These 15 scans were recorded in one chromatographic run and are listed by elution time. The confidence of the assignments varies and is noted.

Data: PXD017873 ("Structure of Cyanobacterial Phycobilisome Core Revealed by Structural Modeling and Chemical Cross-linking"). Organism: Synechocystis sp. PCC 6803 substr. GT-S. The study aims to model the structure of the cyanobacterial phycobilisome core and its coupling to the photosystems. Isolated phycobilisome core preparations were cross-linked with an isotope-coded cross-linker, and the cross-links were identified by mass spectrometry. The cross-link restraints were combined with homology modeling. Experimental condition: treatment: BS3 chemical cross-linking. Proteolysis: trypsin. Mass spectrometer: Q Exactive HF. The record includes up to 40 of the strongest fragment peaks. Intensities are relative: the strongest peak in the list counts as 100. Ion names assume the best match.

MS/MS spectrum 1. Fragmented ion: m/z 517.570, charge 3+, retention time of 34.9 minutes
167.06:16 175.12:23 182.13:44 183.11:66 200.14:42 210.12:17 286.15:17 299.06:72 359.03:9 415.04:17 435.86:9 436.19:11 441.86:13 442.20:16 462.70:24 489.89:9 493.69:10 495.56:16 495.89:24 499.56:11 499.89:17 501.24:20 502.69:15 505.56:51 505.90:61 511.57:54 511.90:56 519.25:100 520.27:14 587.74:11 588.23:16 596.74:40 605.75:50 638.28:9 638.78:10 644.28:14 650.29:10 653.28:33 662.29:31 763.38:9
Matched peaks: no ion series assigned
Likeliest peptide: unknown

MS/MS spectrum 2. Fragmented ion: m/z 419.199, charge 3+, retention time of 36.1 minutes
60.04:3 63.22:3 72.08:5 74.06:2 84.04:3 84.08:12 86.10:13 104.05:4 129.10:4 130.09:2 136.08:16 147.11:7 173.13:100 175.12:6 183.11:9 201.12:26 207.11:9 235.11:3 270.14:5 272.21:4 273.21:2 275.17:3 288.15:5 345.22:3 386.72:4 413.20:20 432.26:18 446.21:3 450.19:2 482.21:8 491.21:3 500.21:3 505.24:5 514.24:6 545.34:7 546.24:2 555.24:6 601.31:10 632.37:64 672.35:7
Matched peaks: no ion series assigned
Likeliest peptide: no confident match

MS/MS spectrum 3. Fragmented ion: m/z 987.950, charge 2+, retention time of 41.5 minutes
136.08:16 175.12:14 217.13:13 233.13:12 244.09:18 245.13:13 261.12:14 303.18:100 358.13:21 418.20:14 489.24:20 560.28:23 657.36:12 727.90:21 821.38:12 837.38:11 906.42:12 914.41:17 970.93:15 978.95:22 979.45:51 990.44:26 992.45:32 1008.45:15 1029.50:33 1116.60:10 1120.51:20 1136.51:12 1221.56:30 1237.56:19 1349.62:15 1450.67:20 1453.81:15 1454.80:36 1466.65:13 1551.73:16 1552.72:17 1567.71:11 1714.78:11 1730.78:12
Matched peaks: y1 +R (175.12), y2 +Q (303.18), y3 +D (418.20), y4 +A (489.24), y5 +A (560.28), y7 +NF (821.38), y9 +GN (992.45), y10 +Q (1120.51), y11 +T (1221.56), y12 +Q (1349.62), y13 +T (1450.67), y14 +T (1551.73), y15 +Y (1714.78), y16²⁺ +P[Oxidation] (914.41), b2 +FP[Oxidation] (261.12), b7-H2O (837.38), b10-H2O (1136.51), a2 (233.13), parent-H2O²⁺ (978.95), parent-NH3²⁺ (979.45), DQ internal (244.09), Imm-Y (136.08), y14 M+1 (1552.72)
Likeliest peptide: FP[Oxidation]YTTQTQGNNFAADQR
Estimated probability: 0.65

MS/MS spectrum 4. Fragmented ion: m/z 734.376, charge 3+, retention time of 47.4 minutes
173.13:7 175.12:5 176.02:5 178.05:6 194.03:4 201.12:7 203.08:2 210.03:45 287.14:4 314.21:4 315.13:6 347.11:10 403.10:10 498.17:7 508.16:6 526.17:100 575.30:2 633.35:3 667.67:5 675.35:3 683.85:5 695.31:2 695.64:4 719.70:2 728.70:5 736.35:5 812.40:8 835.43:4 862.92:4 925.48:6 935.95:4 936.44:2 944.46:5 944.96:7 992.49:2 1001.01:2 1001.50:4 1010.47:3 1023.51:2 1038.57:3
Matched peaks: y1 +R (175.12), y15²⁺ (862.92), y16²⁺ +Y (944.46), y17²⁺ +L (1001.01), y17³⁺ (667.67), b2 +SL (201.12), b3 +L (314.21), b17²⁺ (935.95), y17-NH3²⁺ (992.49), a2 (173.13), parent-NH3³⁺ (728.70), y16²⁺ M+1 (944.96), y17²⁺ M+1 (1001.50)
Likeliest peptide: SLLYSD[Methyl]VTRPGGNMYTTRR
Estimated probability: 0.20
Could also be: SLLYSDVTR[Methyl]PGGNMYTTRR (prob. 0.10); SLLYSDVTRPGGNMYTTR[Methyl]R (prob. 0.05)
These differ only in where the modification sits.

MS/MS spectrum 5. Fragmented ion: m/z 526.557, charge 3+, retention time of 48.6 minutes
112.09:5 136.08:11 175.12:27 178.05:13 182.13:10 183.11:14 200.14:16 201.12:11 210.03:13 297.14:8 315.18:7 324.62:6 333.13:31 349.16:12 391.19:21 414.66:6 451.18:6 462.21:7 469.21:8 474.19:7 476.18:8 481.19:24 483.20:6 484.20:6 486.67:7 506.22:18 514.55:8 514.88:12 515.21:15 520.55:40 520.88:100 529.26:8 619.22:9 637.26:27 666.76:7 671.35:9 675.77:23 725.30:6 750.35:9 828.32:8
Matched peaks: y1 +R (175.12), y3 +SE (391.19), y4 +D (506.22), y5 +M (637.26), y6 +I (750.35), y10²⁺ (619.22), y11²⁺ +L (675.77), y12²⁺ +V (725.30), b7 (828.32), y11-H2O²⁺ (666.76), a2 (200.14), parent-H2O³⁺ (520.55), parent-NH3³⁺ (520.88), Imm-R-NH3 (112.09), Imm-Y (136.08)
Likeliest peptide: QVLGNDYIMDSER + a calcium ion in place of two protons (+37.947 Da) (site open)
Estimated probability: 0.90
Taxon: Synechocystis sp.

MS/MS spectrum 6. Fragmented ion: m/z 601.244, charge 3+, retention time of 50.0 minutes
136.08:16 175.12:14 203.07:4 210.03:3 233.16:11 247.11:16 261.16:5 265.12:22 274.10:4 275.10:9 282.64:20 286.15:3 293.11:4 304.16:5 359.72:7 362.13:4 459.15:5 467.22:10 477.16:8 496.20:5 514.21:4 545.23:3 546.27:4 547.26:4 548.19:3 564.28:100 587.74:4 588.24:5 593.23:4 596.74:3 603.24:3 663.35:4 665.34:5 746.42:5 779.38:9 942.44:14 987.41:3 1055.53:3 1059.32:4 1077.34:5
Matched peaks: y1 +R (175.12), y2 +E (304.16), y3 +Y (467.22), y4 +P (564.28), y4²⁺ (282.64), y5 +V (663.35), y9²⁺ (545.23), b2 +EY (293.11), y2-H2O (286.15), y4-H2O (546.27), b2-H2O (275.10), b3-H2O (362.13), b4-H2O (477.16), a2 (265.12), SD internal (203.07), SDA internal (274.10), Imm-Y (136.08)
Likeliest peptide: EYSDAFGEDTVPYER plus an aluminium ion in place of three protons (+23.958 Da), site not determined
Estimated probability: 0.90
Taxon: Synechocystis sp.

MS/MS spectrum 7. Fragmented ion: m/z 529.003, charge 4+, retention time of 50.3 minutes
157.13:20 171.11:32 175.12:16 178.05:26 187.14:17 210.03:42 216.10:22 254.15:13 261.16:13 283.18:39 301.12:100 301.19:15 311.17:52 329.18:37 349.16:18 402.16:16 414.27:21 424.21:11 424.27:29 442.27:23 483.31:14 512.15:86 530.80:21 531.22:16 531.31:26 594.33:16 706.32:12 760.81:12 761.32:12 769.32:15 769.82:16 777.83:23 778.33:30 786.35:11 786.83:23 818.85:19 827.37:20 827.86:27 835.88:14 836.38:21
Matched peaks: y13²⁺ (786.83), y14²⁺ +V (836.38), b2 +LG (171.11), b4 +GT (329.18), b5 +I (442.27), y13-H2O²⁺ (777.83), y14-H2O²⁺ (827.37), y14-NH3²⁺ (827.86), b4-H2O (311.17), a4 (301.19), a5 (414.27), GGT internal (216.10), QADS internal (402.16), VNIR internal (483.31), y13-H2O²⁺ M+1 (778.33)
Likeliest peptide: LGGTIVNIRPYQADSNEQN with an aluminium ion in place of three protons (+23.958 Da) (unlocalised)
Estimated probability: 0.40

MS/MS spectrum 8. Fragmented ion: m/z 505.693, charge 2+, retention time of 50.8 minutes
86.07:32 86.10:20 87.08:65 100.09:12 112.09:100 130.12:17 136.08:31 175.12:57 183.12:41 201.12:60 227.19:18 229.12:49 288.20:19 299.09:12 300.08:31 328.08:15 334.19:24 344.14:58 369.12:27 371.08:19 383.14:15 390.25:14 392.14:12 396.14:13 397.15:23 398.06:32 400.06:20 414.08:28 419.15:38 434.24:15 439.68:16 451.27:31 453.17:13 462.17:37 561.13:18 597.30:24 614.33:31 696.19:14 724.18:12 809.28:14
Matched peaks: y1 +R (175.12), y2 +L (288.20), y3 +Y (451.27), y4 +Y (614.33), b2 +DL (229.12), y3-NH3 (434.24), y4-NH3 (597.30), a2 (201.12), Imm-L/I (86.10), Imm-R-NH3 (112.09), Imm-Y (136.08)
Likeliest peptide: DLDYYLR + an iron(III) ion in place of three protons (+52.911 Da) (site open)
Estimated probability: 0.90
Taxon: Synechocystis sp.

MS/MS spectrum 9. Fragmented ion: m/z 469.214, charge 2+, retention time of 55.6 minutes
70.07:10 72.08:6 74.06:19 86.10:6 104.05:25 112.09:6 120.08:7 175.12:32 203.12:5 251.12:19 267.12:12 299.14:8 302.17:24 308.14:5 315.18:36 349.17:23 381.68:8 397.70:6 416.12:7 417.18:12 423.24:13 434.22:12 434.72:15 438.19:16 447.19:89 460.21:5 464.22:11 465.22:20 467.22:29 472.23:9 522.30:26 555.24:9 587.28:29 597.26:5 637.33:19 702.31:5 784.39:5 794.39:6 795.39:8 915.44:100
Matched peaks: no ion series assigned
Likeliest peptide: none found

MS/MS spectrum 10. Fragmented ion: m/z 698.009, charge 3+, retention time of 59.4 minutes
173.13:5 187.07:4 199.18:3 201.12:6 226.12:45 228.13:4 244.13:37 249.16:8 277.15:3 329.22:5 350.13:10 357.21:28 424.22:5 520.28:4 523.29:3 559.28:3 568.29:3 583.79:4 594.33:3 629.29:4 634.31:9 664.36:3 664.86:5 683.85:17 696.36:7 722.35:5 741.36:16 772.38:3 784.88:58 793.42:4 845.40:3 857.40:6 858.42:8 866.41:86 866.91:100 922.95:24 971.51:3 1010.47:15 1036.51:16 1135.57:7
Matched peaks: no ion series assigned
Likeliest peptide: not identified

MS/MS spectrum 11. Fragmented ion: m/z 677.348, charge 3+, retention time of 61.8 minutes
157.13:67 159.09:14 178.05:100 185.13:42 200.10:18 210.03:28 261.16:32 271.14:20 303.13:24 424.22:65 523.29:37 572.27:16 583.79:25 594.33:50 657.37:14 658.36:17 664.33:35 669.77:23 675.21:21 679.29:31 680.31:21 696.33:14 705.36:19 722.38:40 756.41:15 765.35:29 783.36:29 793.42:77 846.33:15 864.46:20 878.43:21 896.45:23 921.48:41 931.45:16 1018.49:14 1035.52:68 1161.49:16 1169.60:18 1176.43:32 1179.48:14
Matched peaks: y2 +NK (261.16), y3 +Y (424.22), y4 +V (523.29), y5 +A (594.33), y6 +Q (722.38), y7 +A (793.42), y8 +A (864.46), y9 +G (921.48), y10 +N (1035.52), b2 +AL (185.13), b7 (696.33), b8 +S (783.36), b9 +L (896.45), y6-NH3 (705.36), y10-NH3 (1018.49), b8-H2O (765.35), b9-H2O (878.43), a2 (157.13), AQ internal (200.10), VNG internal (271.14)
Likeliest peptide: ALTD[Dehydrated]NAQSLVNGAAQAVYNK
Estimated probability: 0.60
Could also be: ALT[Dehydrated]DNAQSLVNGAAQAVYNK (prob. 0.20); ALTDNAQS[Dehydrated]LVNGAAQAVYNK (prob. 0.05)
These differ only in where the modification sits.
Taxon: Synechocystis sp.

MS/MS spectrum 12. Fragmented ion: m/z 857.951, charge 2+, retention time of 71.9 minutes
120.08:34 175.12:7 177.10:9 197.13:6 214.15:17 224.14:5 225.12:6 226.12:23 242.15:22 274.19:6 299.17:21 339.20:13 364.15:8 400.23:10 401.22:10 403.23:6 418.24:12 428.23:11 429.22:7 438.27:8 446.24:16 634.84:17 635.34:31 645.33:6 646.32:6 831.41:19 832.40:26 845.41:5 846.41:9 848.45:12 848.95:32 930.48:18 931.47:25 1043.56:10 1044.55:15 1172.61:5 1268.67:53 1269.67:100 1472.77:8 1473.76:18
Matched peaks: y1 +R (175.12), y2 +V (274.19), y3 +E (403.23), y5 +QN[Deamidated] (646.32), y6 +W (832.40), y7 +V (931.47), y8 +I (1044.55), y9 +Q (1172.61), y10 +P (1269.67), y10²⁺ (635.34), y12 +GF (1473.76), b2 +QL (242.15), b3 +G (299.17), b4 +F (446.24), b2-H2O (224.14), b2-NH3 (225.12), b4-H2O (428.23), b4-NH3 (429.22), a2 (214.15), a4 (418.24), parent-H2O²⁺ (848.95), PQ internal (226.12), PQI internal (339.20), PQIV internal (438.27), Imm-F (120.08)
Likeliest peptide: QLGFPQIVWQN[Deamidated]EVR
Estimated probability: 0.75
Could also be: QLGFPQIVWQ[Deamidated]NEVR (prob. 0.20)
These differ only in where the modification sits.
Taxon: Synechocystis sp.

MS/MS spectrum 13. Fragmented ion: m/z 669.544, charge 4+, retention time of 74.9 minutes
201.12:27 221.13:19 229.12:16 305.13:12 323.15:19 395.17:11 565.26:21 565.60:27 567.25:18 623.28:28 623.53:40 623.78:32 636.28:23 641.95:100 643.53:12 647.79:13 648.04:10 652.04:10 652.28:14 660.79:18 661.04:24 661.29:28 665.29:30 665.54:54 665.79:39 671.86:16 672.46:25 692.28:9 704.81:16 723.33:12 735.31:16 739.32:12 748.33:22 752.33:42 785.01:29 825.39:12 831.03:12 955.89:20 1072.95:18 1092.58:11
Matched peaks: y23⁴⁺ (623.28), b3 +ANH (323.15), b8 (752.33), b13²⁺ (647.79), b14²⁺ +N (704.81), b15²⁺ +S (748.33), y2-H2O (201.12), b3-H2O (305.13), b8-NH3 (735.31), b15-H2O²⁺ (739.32), parent-NH3⁴⁺ (665.29), y23⁴⁺ M+1 (623.53), y23⁴⁺ M+2 (623.78), parent-NH3⁴⁺ M+1 (665.54), parent-NH3⁴⁺ M+2 (665.79)
Likeliest peptide: ANHGLSGDARDEANSYLDYAINALS with a calcium ion in place of two protons (+37.947 Da) (unlocalised)
Estimated probability: 0.40

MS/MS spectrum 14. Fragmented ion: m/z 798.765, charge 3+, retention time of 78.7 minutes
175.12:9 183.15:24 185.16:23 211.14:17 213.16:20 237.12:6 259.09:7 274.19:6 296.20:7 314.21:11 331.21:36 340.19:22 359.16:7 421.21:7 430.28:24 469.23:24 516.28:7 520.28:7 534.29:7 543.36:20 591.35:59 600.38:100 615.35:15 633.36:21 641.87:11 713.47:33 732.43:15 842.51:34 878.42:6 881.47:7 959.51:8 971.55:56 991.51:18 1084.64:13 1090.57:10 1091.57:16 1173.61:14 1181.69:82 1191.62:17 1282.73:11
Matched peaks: y1 +R (175.12), y2 +V (274.19), y3 +G (331.21), y4 +V (430.28), y5 +L (543.36), y6 +G (600.38), y7 +I (713.47), y8 +E (842.51), y9 +E (971.55), y10 +I (1084.64), y11 +P (1181.69), y11²⁺ (591.35), y12 +T (1282.73), y12²⁺ (641.87), y17²⁺ (881.47), y19²⁺ +GV (959.51), y21²⁺ +TY (1091.57), b2 +LV (213.16), b3 +T (314.21), b5 +YG (534.29), b6 +V (633.36), b7 +V (732.43), b3-H2O (296.20), b5-H2O (516.28), b6-H2O (615.35), a2 (185.16), PI-CO internal (183.15), PI internal (211.14), EE internal (259.09), PIE internal (340.19), VTYG internal (421.21), PIEE internal (469.23)
Likeliest peptide: LVTYGVVSGDVTPIEEIGLVGVR plus a sodium ion in place of a proton (+21.982 Da), site not determined
Estimated probability: 0.90
Taxon: Synechocystis sp.

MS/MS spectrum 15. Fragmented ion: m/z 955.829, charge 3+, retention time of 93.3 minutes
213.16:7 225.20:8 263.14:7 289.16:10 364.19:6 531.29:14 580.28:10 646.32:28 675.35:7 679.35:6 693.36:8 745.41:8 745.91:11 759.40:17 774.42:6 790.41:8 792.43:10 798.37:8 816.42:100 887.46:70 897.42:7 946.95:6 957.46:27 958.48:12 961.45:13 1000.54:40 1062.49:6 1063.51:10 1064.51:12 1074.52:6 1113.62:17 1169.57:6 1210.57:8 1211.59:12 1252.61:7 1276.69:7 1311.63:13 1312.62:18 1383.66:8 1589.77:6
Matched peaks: y2 +NR (289.16), y4 +EI (531.29), y5 +D (646.32), y6 +I (759.40), y7 +G (816.42), y8 +A (887.46), y9 +I (1000.54), y10 +L (1113.62), y11 +Y (1276.69), b2 +IV (213.16), b5 +TYC (580.28), b6 +L (693.36), b7 +V (792.43), b6-H2O (675.35), b7-H2O (774.42), VTY internal (364.19)
Likeliest peptide: IVTYCLVAGGTGPLDEYLIAGIDEINR
Estimated probability: 0.99
Bonds covered: 13 of 26 | Taxon: Synechocystis sp.